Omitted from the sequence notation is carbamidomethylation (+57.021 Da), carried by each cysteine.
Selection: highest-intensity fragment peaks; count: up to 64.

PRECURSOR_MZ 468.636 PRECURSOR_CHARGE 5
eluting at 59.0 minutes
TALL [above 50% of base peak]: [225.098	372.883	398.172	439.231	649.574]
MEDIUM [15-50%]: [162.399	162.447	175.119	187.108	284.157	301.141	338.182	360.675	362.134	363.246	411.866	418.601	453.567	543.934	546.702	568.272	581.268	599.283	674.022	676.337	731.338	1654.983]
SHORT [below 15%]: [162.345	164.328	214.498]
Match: SHLQDLKDVAHNIHYETYR (good, 90%)
Elemental formula: C103H155N31O32
Theoretical neutral mass: 2338.1454 Da
Explained intensity: 37%
Backbone bonds with an ion: 8 of 18
Source protein: Septin-9-like isoform X1 (LOC113042962, A0A6P6JE14)
Neutral mass: 2338.144 Da
Residues the ladder does not order: S1-H2, Q4-D5, L6-N12, I13-H14, T17-Y18
What each peak is:
m/z 175.119: y1
m/z 439.231: y3
m/z 568.272: y4
m/z 731.338: y5
m/z 225.098: b2
m/z 338.182: b3
m/z 581.268: b5
m/z 453.567: b12 3+
m/z 676.337: b6-H2O

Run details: Source species: Carassius carassius. Recorded for this sample: material: brain; extract: phosphopeptides (TiO2 enrichment). Cleavage enzyme: trypsin. Spectra from Q Exactive.